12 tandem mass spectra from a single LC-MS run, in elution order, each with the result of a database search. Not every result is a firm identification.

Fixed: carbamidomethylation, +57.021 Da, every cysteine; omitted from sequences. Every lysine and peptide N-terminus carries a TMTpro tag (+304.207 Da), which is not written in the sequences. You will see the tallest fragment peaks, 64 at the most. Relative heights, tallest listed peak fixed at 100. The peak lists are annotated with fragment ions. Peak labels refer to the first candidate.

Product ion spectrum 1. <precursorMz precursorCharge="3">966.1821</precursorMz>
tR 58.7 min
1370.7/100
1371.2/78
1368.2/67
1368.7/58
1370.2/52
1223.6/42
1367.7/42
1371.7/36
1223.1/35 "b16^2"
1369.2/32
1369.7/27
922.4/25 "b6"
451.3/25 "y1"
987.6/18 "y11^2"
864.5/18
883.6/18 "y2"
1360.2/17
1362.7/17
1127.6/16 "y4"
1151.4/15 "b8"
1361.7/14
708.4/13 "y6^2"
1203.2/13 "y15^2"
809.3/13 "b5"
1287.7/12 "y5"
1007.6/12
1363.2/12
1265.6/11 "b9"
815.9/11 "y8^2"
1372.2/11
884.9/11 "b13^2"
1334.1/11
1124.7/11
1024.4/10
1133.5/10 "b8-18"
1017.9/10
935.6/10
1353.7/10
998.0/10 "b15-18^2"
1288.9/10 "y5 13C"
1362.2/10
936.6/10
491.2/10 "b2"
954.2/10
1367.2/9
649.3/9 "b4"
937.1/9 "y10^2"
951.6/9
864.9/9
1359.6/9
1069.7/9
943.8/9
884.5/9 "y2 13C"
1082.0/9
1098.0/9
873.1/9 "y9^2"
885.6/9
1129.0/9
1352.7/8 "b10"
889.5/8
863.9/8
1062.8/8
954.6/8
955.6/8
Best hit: GEGTCITQNSQQCMLKK with an M+1 precursor
Estimated confidence: firm
Calculated mass: 2894.5234 Da
Bond coverage: 13 of 16

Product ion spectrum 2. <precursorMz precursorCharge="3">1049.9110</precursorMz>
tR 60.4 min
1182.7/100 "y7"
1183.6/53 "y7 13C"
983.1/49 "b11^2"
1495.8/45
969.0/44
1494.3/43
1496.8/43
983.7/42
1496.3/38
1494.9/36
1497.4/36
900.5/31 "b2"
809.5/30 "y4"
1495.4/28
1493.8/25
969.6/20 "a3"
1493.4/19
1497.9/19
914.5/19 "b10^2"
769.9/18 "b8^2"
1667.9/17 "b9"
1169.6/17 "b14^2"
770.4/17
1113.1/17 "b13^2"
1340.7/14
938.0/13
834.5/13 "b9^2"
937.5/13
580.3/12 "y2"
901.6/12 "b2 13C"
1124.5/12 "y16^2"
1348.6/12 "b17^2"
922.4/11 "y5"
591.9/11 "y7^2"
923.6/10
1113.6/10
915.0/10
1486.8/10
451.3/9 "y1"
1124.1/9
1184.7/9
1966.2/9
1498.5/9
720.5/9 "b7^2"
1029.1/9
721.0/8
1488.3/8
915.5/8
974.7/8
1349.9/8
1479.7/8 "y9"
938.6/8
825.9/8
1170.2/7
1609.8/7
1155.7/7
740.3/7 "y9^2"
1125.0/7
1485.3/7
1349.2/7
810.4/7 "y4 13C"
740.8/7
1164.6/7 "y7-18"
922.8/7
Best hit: YKPVTNQVECHPYLTQEK with an M+1 precursor
Estimated confidence: firm
Calculated mass: 3145.7052 Da
Bond coverage: 10 of 17

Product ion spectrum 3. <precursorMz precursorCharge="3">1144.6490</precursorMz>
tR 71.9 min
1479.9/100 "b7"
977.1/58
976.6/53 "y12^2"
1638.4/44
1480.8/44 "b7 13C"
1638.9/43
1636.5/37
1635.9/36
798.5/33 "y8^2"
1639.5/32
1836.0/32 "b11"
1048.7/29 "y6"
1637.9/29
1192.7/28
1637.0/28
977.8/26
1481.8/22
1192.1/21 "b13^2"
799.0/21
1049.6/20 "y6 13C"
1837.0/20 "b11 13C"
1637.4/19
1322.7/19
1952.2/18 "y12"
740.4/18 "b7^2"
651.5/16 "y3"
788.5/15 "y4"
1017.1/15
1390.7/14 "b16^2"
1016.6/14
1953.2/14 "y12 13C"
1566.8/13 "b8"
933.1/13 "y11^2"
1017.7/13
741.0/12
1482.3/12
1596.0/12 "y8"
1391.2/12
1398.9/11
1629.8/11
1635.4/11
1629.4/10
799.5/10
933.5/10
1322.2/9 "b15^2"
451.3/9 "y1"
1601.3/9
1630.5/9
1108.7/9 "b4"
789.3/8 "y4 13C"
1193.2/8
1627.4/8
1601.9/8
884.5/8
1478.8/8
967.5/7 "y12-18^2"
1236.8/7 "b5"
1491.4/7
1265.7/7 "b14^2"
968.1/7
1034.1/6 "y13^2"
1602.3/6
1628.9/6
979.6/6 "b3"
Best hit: ELKEQQDSPGDKDFLHSLK with an M+1 precursor
Estimated confidence: firm
Calculated mass: 3429.9250 Da
Bond coverage: 12 of 18

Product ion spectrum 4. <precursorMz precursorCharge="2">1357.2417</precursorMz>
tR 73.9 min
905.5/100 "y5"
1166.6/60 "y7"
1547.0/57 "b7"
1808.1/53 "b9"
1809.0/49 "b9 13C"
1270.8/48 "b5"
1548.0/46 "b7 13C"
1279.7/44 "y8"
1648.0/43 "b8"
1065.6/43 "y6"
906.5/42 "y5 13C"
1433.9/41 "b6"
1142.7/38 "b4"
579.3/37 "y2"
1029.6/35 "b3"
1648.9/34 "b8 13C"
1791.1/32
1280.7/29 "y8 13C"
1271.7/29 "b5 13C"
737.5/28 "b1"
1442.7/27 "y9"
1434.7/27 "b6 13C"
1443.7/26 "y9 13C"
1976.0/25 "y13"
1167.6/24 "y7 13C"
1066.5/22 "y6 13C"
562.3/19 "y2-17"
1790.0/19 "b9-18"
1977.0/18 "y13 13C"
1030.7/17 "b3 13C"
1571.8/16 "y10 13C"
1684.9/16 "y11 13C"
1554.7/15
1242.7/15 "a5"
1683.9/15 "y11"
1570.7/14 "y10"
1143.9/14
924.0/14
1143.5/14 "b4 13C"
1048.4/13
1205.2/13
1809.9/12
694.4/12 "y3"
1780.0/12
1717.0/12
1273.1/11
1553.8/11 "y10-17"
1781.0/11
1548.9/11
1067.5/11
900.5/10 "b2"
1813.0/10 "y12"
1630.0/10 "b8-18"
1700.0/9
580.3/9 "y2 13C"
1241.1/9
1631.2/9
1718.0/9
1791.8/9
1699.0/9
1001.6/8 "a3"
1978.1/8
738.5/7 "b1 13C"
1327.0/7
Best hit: KYEIQYLTCPNDQK with an M+1 precursor
Estimated confidence: good
Calculated mass: 2711.4774 Da
Bond coverage: 11 of 13
Source protein: Beta-defensin (DEFB116, F7CK84)
Protein positions: 53-66

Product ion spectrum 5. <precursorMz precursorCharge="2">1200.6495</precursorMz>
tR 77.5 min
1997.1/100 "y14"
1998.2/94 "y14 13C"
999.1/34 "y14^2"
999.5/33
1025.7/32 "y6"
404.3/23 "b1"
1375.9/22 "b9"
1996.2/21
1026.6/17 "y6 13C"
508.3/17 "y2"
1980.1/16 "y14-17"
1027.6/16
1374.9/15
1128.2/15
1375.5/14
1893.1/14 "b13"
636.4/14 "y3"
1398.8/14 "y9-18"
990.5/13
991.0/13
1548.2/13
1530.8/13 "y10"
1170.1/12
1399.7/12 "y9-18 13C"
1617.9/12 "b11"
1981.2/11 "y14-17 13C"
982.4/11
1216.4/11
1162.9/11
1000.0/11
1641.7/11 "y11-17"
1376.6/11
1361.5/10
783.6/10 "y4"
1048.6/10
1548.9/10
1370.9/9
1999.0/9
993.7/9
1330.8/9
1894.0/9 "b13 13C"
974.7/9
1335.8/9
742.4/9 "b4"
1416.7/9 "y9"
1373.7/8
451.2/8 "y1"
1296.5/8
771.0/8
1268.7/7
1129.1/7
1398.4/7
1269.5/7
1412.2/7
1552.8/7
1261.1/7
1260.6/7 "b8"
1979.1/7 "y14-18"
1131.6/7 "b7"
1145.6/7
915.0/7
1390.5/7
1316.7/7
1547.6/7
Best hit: VPLQQNFQ[Deamidated]DNQFQGK
Estimated confidence: tentative
Runners-up: VPLQQNFQDNQ[Deamidated]FQGK (speculative); VPLQQNFQDN[Deamidated]QFQGK (speculative)
The doubt is over which residue is modified.

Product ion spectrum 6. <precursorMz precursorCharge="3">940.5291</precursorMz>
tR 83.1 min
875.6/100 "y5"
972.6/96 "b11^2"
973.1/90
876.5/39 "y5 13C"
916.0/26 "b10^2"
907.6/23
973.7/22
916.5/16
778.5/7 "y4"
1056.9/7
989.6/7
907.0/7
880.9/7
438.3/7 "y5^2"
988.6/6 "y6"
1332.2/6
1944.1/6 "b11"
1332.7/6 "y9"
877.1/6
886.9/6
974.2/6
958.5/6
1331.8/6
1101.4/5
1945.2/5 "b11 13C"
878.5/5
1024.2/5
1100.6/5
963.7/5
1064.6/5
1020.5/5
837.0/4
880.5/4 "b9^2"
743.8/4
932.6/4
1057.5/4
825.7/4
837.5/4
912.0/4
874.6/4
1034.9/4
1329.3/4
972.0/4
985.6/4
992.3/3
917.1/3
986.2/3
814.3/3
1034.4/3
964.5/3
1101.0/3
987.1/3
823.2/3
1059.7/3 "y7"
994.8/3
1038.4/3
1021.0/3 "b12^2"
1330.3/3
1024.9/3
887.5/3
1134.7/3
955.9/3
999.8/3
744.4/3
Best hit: YLDKTEQWSALPPETK with an M+1 precursor
Estimated confidence: good
Calculated mass: 2817.5734 Da
Bond coverage: 5 of 15

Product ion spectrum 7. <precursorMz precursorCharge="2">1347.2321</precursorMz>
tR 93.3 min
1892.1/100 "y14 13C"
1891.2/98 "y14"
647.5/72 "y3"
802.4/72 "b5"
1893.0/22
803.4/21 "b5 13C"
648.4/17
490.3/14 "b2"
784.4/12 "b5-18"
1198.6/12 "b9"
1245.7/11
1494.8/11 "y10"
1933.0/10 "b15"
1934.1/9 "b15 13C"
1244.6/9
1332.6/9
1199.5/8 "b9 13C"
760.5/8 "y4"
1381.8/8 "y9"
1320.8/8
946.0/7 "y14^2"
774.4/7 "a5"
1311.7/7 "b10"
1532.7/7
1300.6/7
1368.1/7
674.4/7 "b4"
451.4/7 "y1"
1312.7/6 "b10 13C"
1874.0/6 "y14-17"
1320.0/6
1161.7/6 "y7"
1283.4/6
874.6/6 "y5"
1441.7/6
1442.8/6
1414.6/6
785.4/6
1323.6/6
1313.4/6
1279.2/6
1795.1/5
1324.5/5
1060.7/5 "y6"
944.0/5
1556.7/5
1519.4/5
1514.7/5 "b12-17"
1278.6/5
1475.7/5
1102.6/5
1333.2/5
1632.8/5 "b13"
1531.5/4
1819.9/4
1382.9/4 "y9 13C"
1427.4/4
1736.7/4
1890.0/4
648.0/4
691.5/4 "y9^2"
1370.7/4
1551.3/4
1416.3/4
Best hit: ANPSQPPSDLGYTWNIPVK with an M+1 precursor
Estimated confidence: firm
Calculated mass: 2691.4517 Da
Bond coverage: 11 of 18

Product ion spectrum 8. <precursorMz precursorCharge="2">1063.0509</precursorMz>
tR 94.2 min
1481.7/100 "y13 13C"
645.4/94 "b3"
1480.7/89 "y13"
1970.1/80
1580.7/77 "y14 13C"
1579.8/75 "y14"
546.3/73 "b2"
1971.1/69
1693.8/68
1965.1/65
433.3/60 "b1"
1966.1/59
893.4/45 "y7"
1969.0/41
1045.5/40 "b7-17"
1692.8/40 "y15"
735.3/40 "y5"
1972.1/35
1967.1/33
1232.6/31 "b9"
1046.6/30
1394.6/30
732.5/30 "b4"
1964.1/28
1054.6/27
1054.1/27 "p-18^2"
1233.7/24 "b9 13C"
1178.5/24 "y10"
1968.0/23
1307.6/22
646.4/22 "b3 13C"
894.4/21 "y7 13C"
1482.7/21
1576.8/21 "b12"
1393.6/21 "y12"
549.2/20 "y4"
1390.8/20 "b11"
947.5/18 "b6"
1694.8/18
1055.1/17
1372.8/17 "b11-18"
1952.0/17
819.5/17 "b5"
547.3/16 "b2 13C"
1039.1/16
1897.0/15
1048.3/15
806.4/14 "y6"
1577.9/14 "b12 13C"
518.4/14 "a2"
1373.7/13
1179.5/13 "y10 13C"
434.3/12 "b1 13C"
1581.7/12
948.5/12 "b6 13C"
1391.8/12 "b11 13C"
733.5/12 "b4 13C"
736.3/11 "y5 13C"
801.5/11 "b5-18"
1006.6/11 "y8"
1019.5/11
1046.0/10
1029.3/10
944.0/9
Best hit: QIVSSQN[Deamidated]GLSAWTSWR
Estimated confidence: good
Calculated mass: 2124.0925 Da
Bond coverage: 11 of 15
Source protein: Lysozyme E (SPACA5, F7FWH5)
Protein positions: 117-132

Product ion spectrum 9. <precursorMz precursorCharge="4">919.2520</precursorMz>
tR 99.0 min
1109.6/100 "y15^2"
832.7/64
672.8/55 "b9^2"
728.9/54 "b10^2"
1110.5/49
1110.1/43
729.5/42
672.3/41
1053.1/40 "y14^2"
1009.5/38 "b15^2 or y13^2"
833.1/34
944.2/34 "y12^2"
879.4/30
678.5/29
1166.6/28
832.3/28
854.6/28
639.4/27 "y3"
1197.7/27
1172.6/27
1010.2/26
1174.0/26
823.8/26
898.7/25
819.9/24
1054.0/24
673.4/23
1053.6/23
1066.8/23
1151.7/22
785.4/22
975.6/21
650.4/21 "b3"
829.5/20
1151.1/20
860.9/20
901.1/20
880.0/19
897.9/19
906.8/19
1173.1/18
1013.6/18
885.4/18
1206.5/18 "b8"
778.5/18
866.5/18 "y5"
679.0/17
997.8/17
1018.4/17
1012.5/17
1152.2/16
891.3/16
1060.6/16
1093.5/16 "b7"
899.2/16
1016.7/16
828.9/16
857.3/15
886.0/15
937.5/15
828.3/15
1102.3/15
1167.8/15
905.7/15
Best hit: MVN[Deamidated]GQEELHIISMETTSIGKNISTK
Estimated confidence: good
Calculated mass: 3672.9888 Da
Bond coverage: 9 of 24

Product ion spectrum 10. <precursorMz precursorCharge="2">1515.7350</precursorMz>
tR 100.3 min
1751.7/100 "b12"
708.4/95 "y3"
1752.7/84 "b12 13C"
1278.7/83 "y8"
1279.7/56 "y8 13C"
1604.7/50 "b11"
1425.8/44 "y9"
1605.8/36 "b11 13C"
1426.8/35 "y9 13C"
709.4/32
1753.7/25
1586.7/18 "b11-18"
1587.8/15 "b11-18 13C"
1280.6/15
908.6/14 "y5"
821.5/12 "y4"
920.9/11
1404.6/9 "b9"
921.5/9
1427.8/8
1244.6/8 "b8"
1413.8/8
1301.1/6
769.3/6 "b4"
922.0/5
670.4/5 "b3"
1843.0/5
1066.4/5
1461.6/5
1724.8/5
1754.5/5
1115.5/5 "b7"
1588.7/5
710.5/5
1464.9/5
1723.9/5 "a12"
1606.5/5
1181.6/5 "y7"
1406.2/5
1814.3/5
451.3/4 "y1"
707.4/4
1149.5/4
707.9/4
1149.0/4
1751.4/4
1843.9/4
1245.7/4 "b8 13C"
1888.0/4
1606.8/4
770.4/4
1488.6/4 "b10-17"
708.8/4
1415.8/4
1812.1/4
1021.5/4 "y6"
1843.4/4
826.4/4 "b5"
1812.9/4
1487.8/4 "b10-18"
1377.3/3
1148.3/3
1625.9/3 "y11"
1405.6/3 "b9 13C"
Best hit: TYTVGCEECTVFPCLSIPCK with an M+1 precursor
Estimated confidence: firm
Calculated mass: 3028.4664 Da
Bond coverage: 14 of 19
Source protein: Metalloproteinase inhibitor 1 (TIMP1, Q95KL9)
Protein positions: 142-161

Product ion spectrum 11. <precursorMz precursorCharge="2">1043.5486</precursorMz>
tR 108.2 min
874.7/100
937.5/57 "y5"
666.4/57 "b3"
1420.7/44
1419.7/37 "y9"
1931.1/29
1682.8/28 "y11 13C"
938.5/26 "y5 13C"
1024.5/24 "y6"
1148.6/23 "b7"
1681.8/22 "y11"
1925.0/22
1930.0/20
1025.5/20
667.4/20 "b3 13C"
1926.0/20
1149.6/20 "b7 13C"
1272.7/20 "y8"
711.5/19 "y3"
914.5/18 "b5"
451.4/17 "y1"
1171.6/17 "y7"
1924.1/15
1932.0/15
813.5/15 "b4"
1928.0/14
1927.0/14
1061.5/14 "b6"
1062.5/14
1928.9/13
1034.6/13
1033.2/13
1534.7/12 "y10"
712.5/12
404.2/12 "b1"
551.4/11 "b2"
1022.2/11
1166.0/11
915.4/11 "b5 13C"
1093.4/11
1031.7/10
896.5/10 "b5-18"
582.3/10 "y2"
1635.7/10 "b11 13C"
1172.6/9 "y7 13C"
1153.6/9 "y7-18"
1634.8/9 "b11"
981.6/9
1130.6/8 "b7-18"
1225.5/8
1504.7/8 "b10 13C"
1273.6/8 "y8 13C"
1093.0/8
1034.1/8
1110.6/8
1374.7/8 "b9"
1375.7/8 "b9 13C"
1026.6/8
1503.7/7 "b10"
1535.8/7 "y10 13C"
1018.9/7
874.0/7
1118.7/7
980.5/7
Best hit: VFDFTFSPEEMK with an M+1 precursor
Estimated confidence: firm
Calculated mass: 2084.0786 Da
Bond coverage: 10 of 11
Source protein: Aldo-keto reductase family 1 member A1 (AKR1A1, G7MGP9)
Protein positions: 276-287

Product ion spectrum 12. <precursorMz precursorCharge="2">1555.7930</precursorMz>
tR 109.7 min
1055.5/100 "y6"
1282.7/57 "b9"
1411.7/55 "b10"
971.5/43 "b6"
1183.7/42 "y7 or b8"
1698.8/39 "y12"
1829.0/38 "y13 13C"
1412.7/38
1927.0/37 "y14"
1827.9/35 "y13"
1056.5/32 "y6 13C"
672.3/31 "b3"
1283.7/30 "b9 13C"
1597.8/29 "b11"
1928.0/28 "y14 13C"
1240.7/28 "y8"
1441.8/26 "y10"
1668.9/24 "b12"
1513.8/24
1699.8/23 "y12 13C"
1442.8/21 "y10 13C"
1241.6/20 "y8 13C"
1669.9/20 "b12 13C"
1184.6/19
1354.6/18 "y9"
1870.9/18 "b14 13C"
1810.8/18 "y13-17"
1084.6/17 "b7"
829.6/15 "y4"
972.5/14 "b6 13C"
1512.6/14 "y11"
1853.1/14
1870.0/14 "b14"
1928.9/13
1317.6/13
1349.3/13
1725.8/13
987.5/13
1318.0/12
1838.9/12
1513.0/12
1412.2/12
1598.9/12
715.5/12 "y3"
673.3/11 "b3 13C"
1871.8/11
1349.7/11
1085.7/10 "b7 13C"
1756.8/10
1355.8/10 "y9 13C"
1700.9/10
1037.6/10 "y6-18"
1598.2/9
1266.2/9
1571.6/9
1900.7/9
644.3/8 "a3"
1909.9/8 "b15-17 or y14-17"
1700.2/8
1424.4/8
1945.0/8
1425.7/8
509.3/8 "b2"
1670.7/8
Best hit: GFYPSDIVVEWASNGQPENTYK with an M+1 precursor
Estimated confidence: tentative
Runners-up: GFYPSDIVVEWASNGQ[Deamidated]PENTYK (speculative)
Deamidation and a 13C precursor both add about 1 Da.

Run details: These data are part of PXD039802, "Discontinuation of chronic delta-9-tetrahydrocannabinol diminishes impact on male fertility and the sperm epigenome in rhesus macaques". Organism: Macaca mulatta. The sample: run type: fraction series; material: seminal fluid; mixed conditions: pre-THC, moderate THC, heavy THC and post-discontinuation samples plus pooled reference. Digestion was done with trypsin. The experiment used Orbitrap Fusion as its mass spectrometer. Fragment masses are of low resolution, good to about 0.5 m/z.